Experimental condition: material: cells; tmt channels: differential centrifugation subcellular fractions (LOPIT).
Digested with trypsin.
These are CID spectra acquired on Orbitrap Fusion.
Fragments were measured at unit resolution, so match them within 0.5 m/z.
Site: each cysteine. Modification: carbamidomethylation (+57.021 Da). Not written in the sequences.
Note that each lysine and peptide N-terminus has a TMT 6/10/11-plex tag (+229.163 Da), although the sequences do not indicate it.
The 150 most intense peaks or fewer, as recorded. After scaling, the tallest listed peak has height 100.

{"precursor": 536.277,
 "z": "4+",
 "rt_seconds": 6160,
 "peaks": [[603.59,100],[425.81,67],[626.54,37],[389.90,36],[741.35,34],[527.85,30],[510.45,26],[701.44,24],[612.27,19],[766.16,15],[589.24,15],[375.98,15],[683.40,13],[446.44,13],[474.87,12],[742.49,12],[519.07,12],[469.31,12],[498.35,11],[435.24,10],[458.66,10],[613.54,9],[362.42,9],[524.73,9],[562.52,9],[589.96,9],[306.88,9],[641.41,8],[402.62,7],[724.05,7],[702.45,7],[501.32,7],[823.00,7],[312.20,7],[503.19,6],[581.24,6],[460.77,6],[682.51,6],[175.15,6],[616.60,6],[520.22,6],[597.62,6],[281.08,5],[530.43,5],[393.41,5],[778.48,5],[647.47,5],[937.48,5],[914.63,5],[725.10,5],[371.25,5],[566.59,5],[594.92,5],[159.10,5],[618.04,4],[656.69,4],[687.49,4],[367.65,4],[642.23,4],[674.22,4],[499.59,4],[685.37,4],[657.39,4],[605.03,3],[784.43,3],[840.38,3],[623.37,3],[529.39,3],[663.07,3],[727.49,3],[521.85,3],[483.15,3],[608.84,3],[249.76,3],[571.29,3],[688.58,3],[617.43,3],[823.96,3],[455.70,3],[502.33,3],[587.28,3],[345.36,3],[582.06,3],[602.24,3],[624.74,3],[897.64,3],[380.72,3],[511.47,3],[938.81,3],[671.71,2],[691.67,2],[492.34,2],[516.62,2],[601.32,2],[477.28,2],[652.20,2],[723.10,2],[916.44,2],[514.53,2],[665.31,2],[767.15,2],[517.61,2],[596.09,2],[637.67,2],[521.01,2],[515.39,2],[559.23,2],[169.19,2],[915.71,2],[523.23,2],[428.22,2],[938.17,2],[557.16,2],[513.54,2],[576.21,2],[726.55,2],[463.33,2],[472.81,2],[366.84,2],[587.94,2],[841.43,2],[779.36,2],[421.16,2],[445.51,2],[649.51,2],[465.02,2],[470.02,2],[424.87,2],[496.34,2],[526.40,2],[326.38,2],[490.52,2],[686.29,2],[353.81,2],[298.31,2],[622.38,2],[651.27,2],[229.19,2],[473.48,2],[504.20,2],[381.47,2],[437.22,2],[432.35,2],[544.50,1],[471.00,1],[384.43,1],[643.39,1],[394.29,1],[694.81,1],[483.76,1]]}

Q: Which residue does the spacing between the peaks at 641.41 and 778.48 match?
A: Observed 137.07, residue mass 137.06, matched to histidine (H).

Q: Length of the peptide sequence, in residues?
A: Its length is 15 residues.

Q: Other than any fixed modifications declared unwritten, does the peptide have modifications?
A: No modifications to list.

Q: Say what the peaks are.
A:
175.15: y1 +R
312.20: y2 +H
498.35: y3 +W
612.27: y4 +N
306.88: y4^2
741.35: y5 +E
840.38: y6 +V
937.48: y7 +P
469.31: y7^2
562.52: y8^2 +W
626.54: y10^2 +GA
641.41: b3 +FYT
778.48: b4 +H
389.90: b4^2
446.44: b5^2 +I
474.87: b6^2 +G
510.45: b7^2 +A
603.59: b8^2 +W
701.44: b10^2 +PV
766.16: b11^2 +E
159.10: imm. W
642.23: b3 M+1
742.49: y5 M+1
779.36: b4 M+1
841.43: y6 M+1

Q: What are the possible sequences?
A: FYTHIGAWPVENWHR (prob. 99%)

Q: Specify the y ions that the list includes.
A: y1, y2, y3, y4, y5, y6, y7, y8 and y10.